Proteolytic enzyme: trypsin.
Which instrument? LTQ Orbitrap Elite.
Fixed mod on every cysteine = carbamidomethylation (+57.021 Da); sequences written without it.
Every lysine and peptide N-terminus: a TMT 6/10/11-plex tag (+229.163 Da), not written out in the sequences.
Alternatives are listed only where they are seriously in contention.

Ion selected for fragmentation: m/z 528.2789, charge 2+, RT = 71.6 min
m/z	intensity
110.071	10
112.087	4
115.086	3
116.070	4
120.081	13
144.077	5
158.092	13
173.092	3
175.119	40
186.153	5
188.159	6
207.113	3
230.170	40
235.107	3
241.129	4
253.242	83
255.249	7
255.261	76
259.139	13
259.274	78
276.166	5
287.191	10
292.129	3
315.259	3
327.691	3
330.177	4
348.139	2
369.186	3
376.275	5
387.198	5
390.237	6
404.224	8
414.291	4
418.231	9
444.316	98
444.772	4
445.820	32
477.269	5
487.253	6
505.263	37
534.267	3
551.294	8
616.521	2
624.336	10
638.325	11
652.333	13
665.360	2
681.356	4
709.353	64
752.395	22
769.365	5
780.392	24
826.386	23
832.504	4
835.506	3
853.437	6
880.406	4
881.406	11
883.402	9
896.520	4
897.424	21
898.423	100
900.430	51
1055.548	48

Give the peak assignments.
- R-NH3 immonium, 112.09
- F immonium, 120.08
- y1-NH3, 158.09
- y1, 175.12
- cleaved tag, 230.17
- y2-NH3, 259.14
- y2, 276.17
- b1, 287.19
- int SFG, 292.13
- y3-NH3, 330.18
- y4-NH3, 387.20
- a2, 390.24
- y4, 404.22
- b2, 418.23
- a3, 477.27
- b3-H2O, 487.25
- b3, 505.26
- y5-NH3, 534.27
- y5, 551.29
- a4, 624.34
- y6, 638.33
- b4, 652.33
- a5, 681.36
- b5, 709.35
- a6, 752.40
- y7, 769.37
- b6, 780.39
- precursor, 1055.55

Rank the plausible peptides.
GMSFGATR (firm, 99%)

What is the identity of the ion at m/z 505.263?
m/z 505.263 is assigned as b3, that is, the first 3 residues (GMS), charge 1+.

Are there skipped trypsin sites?
No missed sites.